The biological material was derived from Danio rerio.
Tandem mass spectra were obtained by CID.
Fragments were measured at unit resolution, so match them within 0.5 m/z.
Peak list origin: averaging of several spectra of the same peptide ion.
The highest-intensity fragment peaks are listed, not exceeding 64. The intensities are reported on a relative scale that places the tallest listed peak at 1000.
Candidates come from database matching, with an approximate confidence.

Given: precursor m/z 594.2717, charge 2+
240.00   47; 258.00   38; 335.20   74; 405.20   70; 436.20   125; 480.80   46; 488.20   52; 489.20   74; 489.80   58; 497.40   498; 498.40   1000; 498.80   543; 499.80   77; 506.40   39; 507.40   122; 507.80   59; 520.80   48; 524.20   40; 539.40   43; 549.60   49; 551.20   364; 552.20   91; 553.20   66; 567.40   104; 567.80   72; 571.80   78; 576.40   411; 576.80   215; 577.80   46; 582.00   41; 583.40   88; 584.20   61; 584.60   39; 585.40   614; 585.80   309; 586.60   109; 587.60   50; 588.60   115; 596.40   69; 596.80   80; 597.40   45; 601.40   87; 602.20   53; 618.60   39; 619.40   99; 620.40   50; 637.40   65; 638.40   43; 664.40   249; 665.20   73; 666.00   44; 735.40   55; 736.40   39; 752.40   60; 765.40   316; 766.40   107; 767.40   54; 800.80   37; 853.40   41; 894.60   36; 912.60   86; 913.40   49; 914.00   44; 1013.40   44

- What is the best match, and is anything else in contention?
  SSTFTLDTC(+57.02)R
Estimated probability: 0.99

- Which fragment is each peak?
  258.00,b3-H2O+
335.20,y2+
405.20,b4-H2O+
436.20,y3+
498.40,y8-H2O++
506.40,b5-H2O+
507.40,y8++
524.20,b5+
551.20,y4+
552.20,y4+ M+1
585.40,p-H2O++
619.40,b6-H2O+
620.40,b6-H2O+ M+1
637.40,b6+
664.40,y5+
752.40,b7+
765.40,y6+
766.40,y6+ M+1
853.40,b8+
894.60,y7-H2O+
912.60,y7+
913.40,y7+ M+1